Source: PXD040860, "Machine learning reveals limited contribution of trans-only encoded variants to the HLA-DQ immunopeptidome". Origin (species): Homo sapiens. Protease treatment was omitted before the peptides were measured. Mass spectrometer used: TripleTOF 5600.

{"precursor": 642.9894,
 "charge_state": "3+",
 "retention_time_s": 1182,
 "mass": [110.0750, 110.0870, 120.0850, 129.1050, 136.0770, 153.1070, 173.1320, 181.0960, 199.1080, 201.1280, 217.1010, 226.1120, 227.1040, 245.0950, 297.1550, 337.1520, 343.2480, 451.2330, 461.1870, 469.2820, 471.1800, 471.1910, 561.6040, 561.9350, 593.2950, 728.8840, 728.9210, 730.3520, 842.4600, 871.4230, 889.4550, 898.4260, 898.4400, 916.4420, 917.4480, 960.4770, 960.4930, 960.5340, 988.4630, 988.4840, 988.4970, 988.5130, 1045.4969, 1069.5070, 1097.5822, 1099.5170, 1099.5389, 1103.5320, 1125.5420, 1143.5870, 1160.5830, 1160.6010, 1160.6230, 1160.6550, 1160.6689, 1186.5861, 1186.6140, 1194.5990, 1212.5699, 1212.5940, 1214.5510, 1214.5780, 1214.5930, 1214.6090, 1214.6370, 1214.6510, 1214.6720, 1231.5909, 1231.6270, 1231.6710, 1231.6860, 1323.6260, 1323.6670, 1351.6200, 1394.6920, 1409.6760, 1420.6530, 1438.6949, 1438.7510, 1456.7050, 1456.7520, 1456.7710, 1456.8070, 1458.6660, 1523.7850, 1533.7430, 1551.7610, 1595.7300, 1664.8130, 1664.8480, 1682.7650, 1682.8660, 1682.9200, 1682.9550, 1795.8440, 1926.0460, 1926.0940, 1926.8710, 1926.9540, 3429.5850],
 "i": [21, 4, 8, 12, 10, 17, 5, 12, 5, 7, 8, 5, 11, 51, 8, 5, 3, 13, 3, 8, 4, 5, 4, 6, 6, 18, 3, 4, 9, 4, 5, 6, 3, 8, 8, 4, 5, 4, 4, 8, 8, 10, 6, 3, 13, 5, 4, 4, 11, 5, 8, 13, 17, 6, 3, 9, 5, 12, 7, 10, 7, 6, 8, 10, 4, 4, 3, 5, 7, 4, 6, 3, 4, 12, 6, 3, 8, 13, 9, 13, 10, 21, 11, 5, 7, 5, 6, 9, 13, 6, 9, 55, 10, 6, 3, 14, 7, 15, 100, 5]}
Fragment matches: 469.2820 y4, 1160.6230 y10, 1231.6710 y11, 1456.7710 y13, 728.8840 y13²⁺, 1682.8660 y15, 245.0950 b2, 471.1910 b4, 1458.6660 b13, 1595.7300 b14, 1682.7650 b15, 1795.8440 b16, 898.4260 b16²⁺, 1143.5870 y10-NH3, 1214.6370 y11-NH3, 1438.7510 y13-H2O, 1664.8480 y15-H2O, 181.0960 b2-CH4SO, 1394.6920 b13-CH4SO, 217.1010 a2, 1926.9540 parent, 297.1550 int. PQA, 136.0770 imm. Y
Possible sequences:
1) PM(+15.99)PEPQAPGRYFAHSIL, probability 0.99
Molecular formula: C88H131N23O24S | Calculated monoisotopic mass: 1925.9458 Da | Explained intensity: 40% | Bond coverage: 8 of 16 | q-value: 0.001